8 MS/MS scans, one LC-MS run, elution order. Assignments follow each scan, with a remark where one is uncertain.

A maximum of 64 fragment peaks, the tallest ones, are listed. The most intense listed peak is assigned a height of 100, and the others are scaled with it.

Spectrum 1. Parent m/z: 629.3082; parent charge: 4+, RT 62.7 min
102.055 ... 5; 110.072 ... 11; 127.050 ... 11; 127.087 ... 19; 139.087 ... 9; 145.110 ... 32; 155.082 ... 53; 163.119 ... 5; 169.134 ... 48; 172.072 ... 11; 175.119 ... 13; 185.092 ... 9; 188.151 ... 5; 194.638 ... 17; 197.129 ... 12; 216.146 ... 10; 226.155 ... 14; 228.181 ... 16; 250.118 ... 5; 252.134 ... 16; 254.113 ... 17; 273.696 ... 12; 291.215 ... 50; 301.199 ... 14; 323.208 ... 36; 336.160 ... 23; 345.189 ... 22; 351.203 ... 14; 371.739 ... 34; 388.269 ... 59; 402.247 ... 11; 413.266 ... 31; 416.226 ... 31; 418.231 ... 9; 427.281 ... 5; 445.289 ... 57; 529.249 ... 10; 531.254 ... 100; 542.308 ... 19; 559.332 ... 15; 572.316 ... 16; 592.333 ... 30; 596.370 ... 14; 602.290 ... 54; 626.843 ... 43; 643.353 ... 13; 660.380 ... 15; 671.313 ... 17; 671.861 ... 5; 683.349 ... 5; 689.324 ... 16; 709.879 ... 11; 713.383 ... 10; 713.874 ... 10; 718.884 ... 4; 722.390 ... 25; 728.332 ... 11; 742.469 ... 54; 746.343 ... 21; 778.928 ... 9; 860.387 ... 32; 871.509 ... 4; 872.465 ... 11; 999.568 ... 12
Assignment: [iTRAQ4plex]-AEADASGNLTK[iTRAQ4plex]ES[Phospho]PDTNGPK[iTRAQ4plex]
Match confidence: 95%
Modified residues: an iTRAQ 4-plex tag on the N-terminus, an iTRAQ 4-plex tag on K11, phosphorylation on S13 and an iTRAQ 4-plex tag on K20 | Measured neutral mass: 2513.204 Da
Peaks accounted for: 102.055: imm E, 127.087: internal GP-CO, 145.110: tag ion, 155.082: internal GP, 172.072: internal GN, 188.151: a1, 194.638: y2(2+), 216.146: b1, 291.215: y1, 345.189: b2, 388.269: y2, 402.247: internal K[iTRAQ4plex]E, 416.226: b3, 427.281: y3-H2O, 445.289: y3, 531.254: b4, 542.308: y4-NH3, 559.332: y4, 602.290: b5, 643.353: y5-NH3, 660.380: y5, 671.313: b6-H2O, 671.861: y10-H3PO4(2+), 689.324: b6, 722.390: y11-H3PO4(2+), 728.332: b7-H2O, 746.343: b7, 778.928: y12-H3PO4(2+), 860.387: b8, 872.465: y7

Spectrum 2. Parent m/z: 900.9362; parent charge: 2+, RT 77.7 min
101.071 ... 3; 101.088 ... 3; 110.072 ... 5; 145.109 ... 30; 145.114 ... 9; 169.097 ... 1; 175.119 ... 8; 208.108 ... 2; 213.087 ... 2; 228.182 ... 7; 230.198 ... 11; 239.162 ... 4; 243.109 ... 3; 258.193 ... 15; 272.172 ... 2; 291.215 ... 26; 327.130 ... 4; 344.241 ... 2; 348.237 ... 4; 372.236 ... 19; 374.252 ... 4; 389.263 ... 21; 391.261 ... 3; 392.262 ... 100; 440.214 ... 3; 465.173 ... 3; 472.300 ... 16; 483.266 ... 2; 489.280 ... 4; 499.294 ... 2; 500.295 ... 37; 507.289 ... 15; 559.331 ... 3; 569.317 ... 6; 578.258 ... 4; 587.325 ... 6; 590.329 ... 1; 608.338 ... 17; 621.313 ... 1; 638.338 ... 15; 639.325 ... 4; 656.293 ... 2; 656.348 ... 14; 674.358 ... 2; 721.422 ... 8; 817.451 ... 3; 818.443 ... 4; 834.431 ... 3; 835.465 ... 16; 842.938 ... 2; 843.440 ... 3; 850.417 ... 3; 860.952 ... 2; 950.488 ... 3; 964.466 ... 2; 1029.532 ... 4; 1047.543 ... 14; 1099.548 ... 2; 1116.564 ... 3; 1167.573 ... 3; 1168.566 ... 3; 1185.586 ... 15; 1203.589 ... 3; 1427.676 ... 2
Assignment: [iTRAQ4plex]-LNQSS[Phospho]PDNLTDTK[iTRAQ4plex]
Match confidence: 99%
Modified residues: an iTRAQ 4-plex tag on the N-terminus, phosphorylation on S5 and an iTRAQ 4-plex tag on K13 | Measured neutral mass: 1799.858 Da
Peaks accounted for: 101.071: imm Q, 145.109: tag ion, 213.087: internal PD, 230.198: a1, 243.109: internal NQ, 258.193: b1, 291.215: y1, 327.130: internal PDN, 344.241: a2, 372.236: b2, 374.252: y2-H2O, 392.262: y2, 440.214: internal PDNL, 472.300: a3, 483.266: b3-NH3, 489.280: y3-H2O, 500.295: b3, 507.289: y3, 559.331: a4, 569.317: b4-H2O, 587.325: b4, 590.329: y4-H2O, 608.338: y4, 656.348: b5-H3PO4, 721.422: y5, 817.451: y6-H2O, 818.443: y6-NH3, 835.465: y6, 950.488: y7, 1029.532: y8-H2O, 1047.543: y8, 1116.564: y9-H3PO4, 1203.589: y10-H3PO4

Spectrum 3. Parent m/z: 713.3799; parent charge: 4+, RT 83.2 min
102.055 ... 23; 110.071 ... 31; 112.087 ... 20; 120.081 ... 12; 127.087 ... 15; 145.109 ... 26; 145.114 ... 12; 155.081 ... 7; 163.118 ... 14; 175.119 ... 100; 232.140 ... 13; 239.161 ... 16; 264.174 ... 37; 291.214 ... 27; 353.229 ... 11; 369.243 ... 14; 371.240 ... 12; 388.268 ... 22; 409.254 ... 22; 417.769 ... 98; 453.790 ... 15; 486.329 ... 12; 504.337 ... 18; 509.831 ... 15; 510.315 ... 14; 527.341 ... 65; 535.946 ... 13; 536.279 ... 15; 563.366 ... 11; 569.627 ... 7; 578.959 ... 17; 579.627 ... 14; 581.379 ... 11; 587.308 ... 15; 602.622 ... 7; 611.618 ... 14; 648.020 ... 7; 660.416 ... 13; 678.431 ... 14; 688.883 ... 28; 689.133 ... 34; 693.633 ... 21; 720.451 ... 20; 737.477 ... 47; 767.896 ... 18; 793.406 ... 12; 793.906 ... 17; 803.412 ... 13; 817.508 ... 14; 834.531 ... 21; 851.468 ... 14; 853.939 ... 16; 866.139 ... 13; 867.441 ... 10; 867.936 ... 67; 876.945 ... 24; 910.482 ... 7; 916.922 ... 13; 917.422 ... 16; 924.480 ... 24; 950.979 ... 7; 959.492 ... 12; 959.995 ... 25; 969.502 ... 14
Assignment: [iTRAQ4plex]-SK[iTRAQ4plex]PYES[Phospho]SQRNSAEIAPPLPVRR
Match confidence: 30%
Alternatives: [iTRAQ4plex]-SK[iTRAQ4plex]PYESSQRNS[Phospho]AEIAPPLPVRR [30%]; [iTRAQ4plex]-SK[iTRAQ4plex]PYESS[Phospho]QRNSAEIAPPLPVRR [25%]
The doubt is over which residue is modified.
Measured neutral mass: 2849.490 Da
Peaks accounted for, assuming the first: 102.055: imm E, 112.087: imm R-NH3, 145.109: tag ion, 175.119: y1, 232.140: b1, 264.174: y4(2+), 353.229: internal PVR, 369.243: y6(2+), 409.254: y7-NH3(2+), 417.769: y7(2+), 486.329: b2-H2O, 504.337: b2, 509.831: y9(2+), 510.315: y4-NH3, 527.341: y4, 563.366: internal PLPVR, 611.618: b13(3+), 660.416: internal PPLPVR, 688.883: precursor-H3PO4(4+), 689.133: precursor-H3PO4(4+) M+1, 720.451: y6-NH3, 737.477: y6, 767.896: b11-H3PO4(2+), 803.412: b12-H3PO4(2+), 817.508: y7-NH3, 834.531: y7, 867.936: b13-H3PO4(2+), 916.922: b13(2+), 917.422: b13(2+) M+1, 924.480: b14-H3PO4(2+), 959.995: b15-H3PO4(2+)

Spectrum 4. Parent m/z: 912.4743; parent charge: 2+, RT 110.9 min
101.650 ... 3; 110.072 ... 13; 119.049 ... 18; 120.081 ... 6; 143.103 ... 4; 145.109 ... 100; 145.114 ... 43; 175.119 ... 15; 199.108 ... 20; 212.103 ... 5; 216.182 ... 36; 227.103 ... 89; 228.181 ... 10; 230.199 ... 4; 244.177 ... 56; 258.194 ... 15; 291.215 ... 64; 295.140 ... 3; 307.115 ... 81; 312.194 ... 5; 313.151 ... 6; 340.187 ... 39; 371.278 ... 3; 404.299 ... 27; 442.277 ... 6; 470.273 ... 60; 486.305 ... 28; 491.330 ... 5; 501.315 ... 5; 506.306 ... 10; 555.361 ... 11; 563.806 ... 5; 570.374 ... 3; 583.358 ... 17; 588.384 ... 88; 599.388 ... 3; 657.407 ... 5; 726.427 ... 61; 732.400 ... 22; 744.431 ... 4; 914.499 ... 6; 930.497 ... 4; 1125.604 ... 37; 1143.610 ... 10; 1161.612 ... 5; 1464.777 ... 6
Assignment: [iTRAQ4plex]-VPELPNTSSS[Phospho]PSLK[iTRAQ4plex]
Match confidence: 90%
Modified residues: an iTRAQ 4-plex tag on the N-terminus, phosphorylation on S10 and an iTRAQ 4-plex tag on K14 | Measured neutral mass: 1822.934 Da
Peaks accounted for: 145.109: tag ion, 216.182: a1, 244.177: b1, 291.215: y1, 295.140: internal PNT-H2O, 313.151: internal PNT, 340.187: internal PEL, 404.299: y2, 442.277: a3, 470.273: b3, 491.330: y3, 555.361: a4, 570.374: y4-H2O, 583.358: b4, 588.384: y4, 657.407: y5-H3PO4, 744.431: y6-H3PO4, 1143.610: y10-H3PO4

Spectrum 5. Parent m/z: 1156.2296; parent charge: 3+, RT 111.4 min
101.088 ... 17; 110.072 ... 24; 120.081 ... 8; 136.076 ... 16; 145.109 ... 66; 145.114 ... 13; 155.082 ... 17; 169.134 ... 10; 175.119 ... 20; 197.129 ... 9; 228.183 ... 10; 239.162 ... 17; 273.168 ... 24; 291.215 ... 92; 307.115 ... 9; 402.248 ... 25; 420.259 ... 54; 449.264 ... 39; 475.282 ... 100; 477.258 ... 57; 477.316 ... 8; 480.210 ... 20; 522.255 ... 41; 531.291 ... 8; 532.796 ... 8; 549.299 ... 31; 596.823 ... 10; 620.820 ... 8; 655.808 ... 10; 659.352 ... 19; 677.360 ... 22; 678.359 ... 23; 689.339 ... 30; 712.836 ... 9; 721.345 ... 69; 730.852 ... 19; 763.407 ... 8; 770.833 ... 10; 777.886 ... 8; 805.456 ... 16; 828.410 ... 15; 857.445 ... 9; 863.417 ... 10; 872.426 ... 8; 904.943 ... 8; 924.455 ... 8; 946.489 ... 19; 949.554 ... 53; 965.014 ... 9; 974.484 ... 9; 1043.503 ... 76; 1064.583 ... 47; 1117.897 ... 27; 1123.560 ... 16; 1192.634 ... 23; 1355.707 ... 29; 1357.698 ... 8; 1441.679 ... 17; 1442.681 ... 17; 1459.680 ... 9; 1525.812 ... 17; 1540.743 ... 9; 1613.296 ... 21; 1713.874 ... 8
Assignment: [iTRAQ4plex]-QGFPDRES[Phospho]PVSDLTSTGLYQDK[iTRAQ4plex]QEEK[iTRAQ4plex]
Match confidence: 99%
Modified residues: an iTRAQ 4-plex tag on the N-terminus, phosphorylation on S8, an iTRAQ 4-plex tag on K22 and an iTRAQ 4-plex tag on K26 | Measured neutral mass: 3465.667 Da
Peaks accounted for: 120.081: imm F, 136.076: imm Y, 145.109: tag ion, 169.134: internal PV-CO, 197.129: internal PV, 273.168: b1, 291.215: y1, 402.248: y2-H2O, 420.259: y2, 449.264: a3, 475.282: y5(2+), 477.258: b3, 522.255: b8-H3PO4(2+), 531.291: y3-H2O, 532.796: y6(2+), 549.299: y3, 596.823: y7(2+), 659.352: y4-H2O, 677.360: y4, 678.359: y8(2+), 689.339: b5, 721.345: b12-H3PO4(2+), 763.407: y10(2+), 777.886: b13-H3PO4(2+), 828.410: b6-NH3, 857.445: y12(2+), 946.489: a7, 949.554: y5, 974.484: b7, 1043.503: b8-H3PO4, 1064.583: y6, 1123.560: precursor-H3PO4(3+), 1192.634: y7, 1355.707: y8, 1441.679: b12-H3PO4, 1442.681: b12-H3PO4 M+1, 1459.680: b23(2+), 1525.812: y10, 1713.874: y12

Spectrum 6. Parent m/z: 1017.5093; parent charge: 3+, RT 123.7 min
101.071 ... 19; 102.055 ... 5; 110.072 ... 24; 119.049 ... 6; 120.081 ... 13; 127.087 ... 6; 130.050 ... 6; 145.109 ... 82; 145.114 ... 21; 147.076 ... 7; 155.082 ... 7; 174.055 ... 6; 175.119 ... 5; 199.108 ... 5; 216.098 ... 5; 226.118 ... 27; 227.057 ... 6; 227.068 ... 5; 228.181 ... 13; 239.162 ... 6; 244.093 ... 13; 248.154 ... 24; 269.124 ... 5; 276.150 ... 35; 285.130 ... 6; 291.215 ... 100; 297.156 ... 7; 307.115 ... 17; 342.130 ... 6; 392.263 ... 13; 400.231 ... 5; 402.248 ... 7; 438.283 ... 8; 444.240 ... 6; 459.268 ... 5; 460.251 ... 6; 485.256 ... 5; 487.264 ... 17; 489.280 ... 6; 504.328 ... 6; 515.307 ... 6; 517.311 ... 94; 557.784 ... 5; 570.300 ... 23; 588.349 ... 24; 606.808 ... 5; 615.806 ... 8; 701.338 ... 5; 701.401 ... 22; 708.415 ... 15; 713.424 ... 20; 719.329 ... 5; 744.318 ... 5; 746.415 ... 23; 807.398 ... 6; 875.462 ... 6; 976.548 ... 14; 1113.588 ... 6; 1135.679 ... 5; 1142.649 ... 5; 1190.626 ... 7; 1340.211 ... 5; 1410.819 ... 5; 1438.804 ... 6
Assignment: [iTRAQ4plex]-MPALRPPSPGPPLPQAS[Phospho]QEEGTAPEK[iTRAQ4plex]
Match confidence: 65%
Alternatives: [iTRAQ4plex]-MPALRPPS[Phospho]PGPPLPQASQEEGTAPEK[iTRAQ4plex] [25%]
The doubt is over which residue is modified.
Measured neutral mass: 3049.506 Da
Peaks accounted for, assuming the first: 101.071: imm Q, 102.055: imm E, 127.087: internal PG-CO, 145.109: tag ion, 155.082: internal PG, 226.118: internal PQ, 248.154: a1, 276.150: b1, 291.215: y1, 297.156: internal PQA, 402.248: y2-H2O, 438.283: internal PALR, 444.240: b3, 517.311: y3, 557.784: y9-H2O(2+), 588.349: y4, 713.424: b5, 746.415: y6, 875.462: y7, 976.548: b8-H2O, 1438.804: b13-NH3

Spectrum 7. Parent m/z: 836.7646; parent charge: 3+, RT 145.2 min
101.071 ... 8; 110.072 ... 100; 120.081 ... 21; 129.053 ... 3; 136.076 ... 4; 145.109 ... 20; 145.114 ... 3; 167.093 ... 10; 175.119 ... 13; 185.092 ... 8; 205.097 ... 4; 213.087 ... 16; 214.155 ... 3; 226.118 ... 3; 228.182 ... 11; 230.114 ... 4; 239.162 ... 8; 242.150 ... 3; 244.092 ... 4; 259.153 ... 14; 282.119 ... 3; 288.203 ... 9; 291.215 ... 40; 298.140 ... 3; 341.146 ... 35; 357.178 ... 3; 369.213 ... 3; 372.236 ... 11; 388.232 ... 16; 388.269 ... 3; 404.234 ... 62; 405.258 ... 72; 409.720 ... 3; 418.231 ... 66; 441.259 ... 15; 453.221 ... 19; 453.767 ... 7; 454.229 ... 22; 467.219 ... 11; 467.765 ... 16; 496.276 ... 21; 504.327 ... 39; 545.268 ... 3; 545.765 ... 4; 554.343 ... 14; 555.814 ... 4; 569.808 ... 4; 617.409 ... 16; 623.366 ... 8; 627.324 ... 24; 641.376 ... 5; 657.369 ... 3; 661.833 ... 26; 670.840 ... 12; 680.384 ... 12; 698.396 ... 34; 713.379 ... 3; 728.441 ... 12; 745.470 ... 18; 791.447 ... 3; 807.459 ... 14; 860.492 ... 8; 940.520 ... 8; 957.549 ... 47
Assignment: [iTRAQ4plex]-NLS[Phospho]LSGHVGFDSLPDQLVNK[iTRAQ4plex]
Match confidence: 90%
Alternatives: [iTRAQ4plex]-NLSLS[Phospho]GHVGFDSLPDQLVNK[iTRAQ4plex] [10%]
The doubt is over which residue is modified.
Modified residues: an iTRAQ 4-plex tag on the N-terminus, phosphorylation on S3 and an iTRAQ 4-plex tag on K20 | Measured neutral mass: 2507.272 Da
Peaks accounted for, assuming the first: 101.071: imm Q, 110.072: imm H, 120.081: imm F, 145.109: tag ion, 185.092: internal PD-CO, 205.097: internal GF, 213.087: internal PD, 214.155: internal QL-CO, 242.150: internal QL, 244.092: internal DQ, 259.153: b1, 282.119: internal SGH, 291.215: y1, 341.146: internal PDQ, 357.178: internal DQL, 372.236: b2, 388.232: y2-NH3, 405.258: y2, 418.231: b7-H3PO4(2+), 441.259: b3-H3PO4, 454.229: internal LPDQ, 467.219: b7(2+), 467.765: b8-H3PO4(2+), 496.276: b9-H3PO4(2+), 504.327: y3, 545.268: b9(2+), 554.343: b4-H3PO4, 569.808: b10-H3PO4(2+), 617.409: y4, 627.324: b11-H3PO4(2+), 641.376: b5-H3PO4, 670.840: b12-H3PO4(2+), 698.396: b6-H3PO4, 728.441: y5-NH3, 745.470: y5, 860.492: y6, 940.520: y7-NH3, 957.549: y7

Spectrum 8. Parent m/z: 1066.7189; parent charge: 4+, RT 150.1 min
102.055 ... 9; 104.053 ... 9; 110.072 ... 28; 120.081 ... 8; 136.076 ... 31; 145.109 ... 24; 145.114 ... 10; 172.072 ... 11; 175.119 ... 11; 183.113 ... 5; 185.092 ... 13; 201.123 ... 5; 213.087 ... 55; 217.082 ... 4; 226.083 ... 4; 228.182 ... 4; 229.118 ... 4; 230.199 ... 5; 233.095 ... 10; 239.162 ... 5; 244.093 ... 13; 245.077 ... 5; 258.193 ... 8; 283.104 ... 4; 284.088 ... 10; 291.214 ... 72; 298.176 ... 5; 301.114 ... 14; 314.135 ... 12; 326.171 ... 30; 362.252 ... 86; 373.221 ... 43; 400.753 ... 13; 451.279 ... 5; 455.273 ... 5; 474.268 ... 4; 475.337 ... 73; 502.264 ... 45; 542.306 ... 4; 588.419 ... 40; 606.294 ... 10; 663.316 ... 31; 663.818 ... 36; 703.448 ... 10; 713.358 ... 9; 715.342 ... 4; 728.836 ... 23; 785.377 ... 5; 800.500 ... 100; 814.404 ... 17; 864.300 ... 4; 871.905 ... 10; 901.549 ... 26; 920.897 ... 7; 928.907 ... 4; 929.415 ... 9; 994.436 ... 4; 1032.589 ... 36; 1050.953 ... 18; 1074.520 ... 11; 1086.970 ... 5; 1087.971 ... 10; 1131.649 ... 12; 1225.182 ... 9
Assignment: [iTRAQ4plex]-IDEPNTPYHNMIGDDEDAY[Phospho]SDSEGNEVMTPDILAK[iTRAQ4plex]
Match confidence: 45%
Alternatives: [iTRAQ4plex]-IDEPNTPYHNMIGDDEDAYS[Phospho]DSEGNEVMTPDILAK[iTRAQ4plex] [25%]; [iTRAQ4plex]-IDEPNTPYHNMIGDDEDAYSDS[Phospho]EGNEVMTPDILAK[iTRAQ4plex] [25%]
The doubt is over which residue is modified.
Measured neutral mass: 4262.846 Da
Peaks accounted for, assuming the first: 102.055: imm E, 104.053: imm M, 110.072: imm H, 136.076: imm Y, 145.109: tag ion, 172.072: internal GN, 185.092: internal PD-CO, 201.123: internal EV-CO, 213.087: internal PD, 217.082: internal SE, 226.083: internal NE-H2O, 229.118: internal EV, 230.199: a1, 233.095: internal MT, 244.093: internal NE, 245.077: internal DE, 258.193: b1, 283.104: internal EGN-H2O, 291.214: y1, 301.114: internal EGN, 314.135: internal TPD, 326.171: internal PDI, 362.252: y2, 373.221: b2, 400.753: y6(2+), 451.279: y7(2+), 474.268: a3, 475.337: y3, 502.264: b3, 588.419: y4, 606.294: b9(2+), 663.316: b10(2+), 663.818: b10(2+) M+1, 703.448: y5, 713.358: b5, 728.836: b11(2+), 785.377: b12(2+), 800.500: y6, 814.404: b6, 901.549: y7, 1032.589: y8, 1050.953: b17(2+), 1074.520: b8, 1131.649: y9

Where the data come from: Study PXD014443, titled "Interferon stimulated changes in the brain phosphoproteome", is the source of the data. Species sampled: Mus musculus. The study asks how type I interferon (IFN-α) changes protein phosphorylation in the brain. Primary mouse microglia and astrocytes were treated with IFN-α for 0, 5, 15 and 30 min, and cerebella of transgenic GIFN39 mice with brain-targeted IFN-α production were compared with wild-type mice. Conditions were multiplexed with isobaric labels, and peptides were split into phospho-enriched and non-phosphorylated populations with HILIC fractionation. Sample details: material: primary astrocytes; extract: singly phosphorylated peptides; fraction: 2. Cleavage enzyme: trypsin. The instrument was Q Exactive.